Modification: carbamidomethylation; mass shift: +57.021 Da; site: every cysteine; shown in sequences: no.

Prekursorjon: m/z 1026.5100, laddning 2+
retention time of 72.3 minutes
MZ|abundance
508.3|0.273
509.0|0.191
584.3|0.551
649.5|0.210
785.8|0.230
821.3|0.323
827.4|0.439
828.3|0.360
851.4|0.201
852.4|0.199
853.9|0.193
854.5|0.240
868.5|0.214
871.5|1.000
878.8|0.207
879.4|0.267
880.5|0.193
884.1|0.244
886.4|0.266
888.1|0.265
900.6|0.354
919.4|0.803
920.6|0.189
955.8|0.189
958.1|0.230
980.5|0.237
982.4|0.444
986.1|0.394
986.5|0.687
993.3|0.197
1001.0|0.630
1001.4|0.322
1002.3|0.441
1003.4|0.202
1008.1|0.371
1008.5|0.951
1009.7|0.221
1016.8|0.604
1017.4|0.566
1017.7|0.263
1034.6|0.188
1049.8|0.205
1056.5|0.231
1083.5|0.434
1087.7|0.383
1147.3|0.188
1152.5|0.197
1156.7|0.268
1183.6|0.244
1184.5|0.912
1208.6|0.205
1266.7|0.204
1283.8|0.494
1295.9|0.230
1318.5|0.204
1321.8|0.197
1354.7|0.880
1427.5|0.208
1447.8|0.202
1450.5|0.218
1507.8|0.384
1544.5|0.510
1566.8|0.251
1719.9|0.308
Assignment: VDALSPDAVTPDGRLPDADK
Posterior probability: 99%
Molecular formula: C87H142N24O33
Calculated monoisotopic mass: 2051.0171 Da
Precursor mass error: -5.7 ppm
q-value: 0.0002
Order taken from the database: V1-D2, P6-D7, G13-L15, P16-D17, A18-K20
Fragment ions: 871.5 = y8, 1184.5 = y11, 1354.7 = y13, 919.4 = y18 2+, 986.5 = y9, 1017.4 = precursor-H2O 2+, 1283.8 = y12, 827.4 = y16 2+, 1083.5 = y10, 1507.8 = b15, 1719.9 = b17, 1566.8 = y15, 884.1 = y17 2+, 868.5 = b9, 1266.7 = y12-NH3

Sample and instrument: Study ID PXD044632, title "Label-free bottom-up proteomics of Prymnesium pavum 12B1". Origin (species): Prymnesium parvum. Recorded for this sample: strain: 12B1; material: lyophilized cell pellet; extract: tryptic peptides (urea/SDS lysate). The digestion used trypsin. Mass spectrometer: Orbitrap Fusion. Fragmentation method: CID. Expect fragment mass errors of up to 0.5 m/z.